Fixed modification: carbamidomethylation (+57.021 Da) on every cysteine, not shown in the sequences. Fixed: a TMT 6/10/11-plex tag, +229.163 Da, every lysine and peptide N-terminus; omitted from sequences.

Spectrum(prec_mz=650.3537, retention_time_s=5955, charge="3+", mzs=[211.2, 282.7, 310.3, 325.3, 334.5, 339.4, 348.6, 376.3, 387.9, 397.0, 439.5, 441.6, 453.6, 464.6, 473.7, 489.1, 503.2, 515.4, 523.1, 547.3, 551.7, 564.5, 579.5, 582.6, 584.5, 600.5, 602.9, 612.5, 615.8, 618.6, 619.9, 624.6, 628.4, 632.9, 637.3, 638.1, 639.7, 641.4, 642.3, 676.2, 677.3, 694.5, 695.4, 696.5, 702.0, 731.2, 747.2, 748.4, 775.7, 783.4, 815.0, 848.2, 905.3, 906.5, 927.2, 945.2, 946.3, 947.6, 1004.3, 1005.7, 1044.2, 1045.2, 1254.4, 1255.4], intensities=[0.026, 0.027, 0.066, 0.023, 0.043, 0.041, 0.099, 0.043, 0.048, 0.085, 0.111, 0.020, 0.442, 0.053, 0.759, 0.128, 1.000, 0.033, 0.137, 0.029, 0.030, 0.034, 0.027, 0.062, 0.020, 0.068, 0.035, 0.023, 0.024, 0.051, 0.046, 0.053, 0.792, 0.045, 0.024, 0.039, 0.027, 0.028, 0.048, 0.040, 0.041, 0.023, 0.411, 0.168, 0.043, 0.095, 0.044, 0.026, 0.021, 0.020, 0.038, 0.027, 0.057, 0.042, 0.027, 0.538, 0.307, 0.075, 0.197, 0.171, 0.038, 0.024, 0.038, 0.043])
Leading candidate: HGGTIPIVPTAEFQD(-h2o)R
Probability correct: 80%
Also possible: HGGTIPIVPT(-h2o)AEFQDR [5%]
The site of the modification is ambiguous.
Protein match: Glutamate dehydrogenase 1, mitochondrial (GLUD1, P00367)
Peak annotations under the best match: {"y(4)": 547.3, "y(5) +E": 676.2, "y(6) +A": 747.2, "y(7) +T": 848.2, "y(8) +P": 945.2, "y(8)^2": 473.7, "y(9)^2 +V": 523.1, "y(11) +PI": 1254.4, "b(5)": 695.4, "b(5)^2": 348.6, "b(6)^2 +P": 397.0, "b(7) +I": 905.3, "b(7)^2": 453.6, "b(8) +V": 1004.3, "b(8)^2": 503.2, "b(11)^2 +PTA": 637.3, "b(5) M+1": 696.5, "b(7) M+1": 906.5, "y(8) M+1": 946.3}

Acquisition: Sample from Homo sapiens. Recorded for this sample: run type: fraction series; material: hiPSC-derived pancreatic endocrine cells and adult pancreatic islets (mixed in TMT pool); extract: basic pH reversed-phase peptide fraction. Digestion enzyme: trypsin. Instrument and fragmentation method: Orbitrap Fusion, CID. Low-resolution MS/MS; allow 0.5 m/z on fragment masses.